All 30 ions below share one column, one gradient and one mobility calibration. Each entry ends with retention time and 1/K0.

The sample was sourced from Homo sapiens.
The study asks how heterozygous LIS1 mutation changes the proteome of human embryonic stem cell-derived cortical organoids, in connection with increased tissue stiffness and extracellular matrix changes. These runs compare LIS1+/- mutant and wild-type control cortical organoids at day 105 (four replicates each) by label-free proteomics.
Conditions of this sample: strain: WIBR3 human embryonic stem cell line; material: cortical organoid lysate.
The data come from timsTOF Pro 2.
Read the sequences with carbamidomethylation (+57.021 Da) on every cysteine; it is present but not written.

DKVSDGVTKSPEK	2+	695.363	4.3	0.904
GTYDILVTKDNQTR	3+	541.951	31.6	0.772
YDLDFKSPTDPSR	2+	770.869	40.4	0.966
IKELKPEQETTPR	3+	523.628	12.3	0.806
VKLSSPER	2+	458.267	8.0	0.786
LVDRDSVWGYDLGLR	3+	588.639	59.8	0.791
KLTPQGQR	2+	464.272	2.4	0.778
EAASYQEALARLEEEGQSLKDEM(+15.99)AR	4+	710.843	61.8	0.937
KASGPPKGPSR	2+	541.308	0.2	0.796
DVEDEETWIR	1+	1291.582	46.4	1.522
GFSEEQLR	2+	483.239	21.3	0.804
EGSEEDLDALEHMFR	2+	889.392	65.3	1.087
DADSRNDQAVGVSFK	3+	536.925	25.8	0.781
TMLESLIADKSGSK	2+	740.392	43.6	1.014
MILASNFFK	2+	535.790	59.7	0.857
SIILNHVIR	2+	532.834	33.5	0.854
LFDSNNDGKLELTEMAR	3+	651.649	51.8	0.834
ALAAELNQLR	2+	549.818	41.9	0.855
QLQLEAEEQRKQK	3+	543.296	10.0	0.775
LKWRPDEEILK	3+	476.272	42.5	0.761
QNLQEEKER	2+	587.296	3.6	0.879
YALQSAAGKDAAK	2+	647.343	11.4	0.970
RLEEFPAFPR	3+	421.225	45.3	0.702
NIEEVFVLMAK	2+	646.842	43.2	0.904
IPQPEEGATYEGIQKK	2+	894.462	28.7	1.129
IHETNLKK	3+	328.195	2.0	0.630
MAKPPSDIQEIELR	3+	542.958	43.1	0.770
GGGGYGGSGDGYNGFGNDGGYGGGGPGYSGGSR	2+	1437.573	40.8	1.238
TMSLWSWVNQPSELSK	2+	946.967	75.2	1.085
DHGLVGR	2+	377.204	4.4	0.705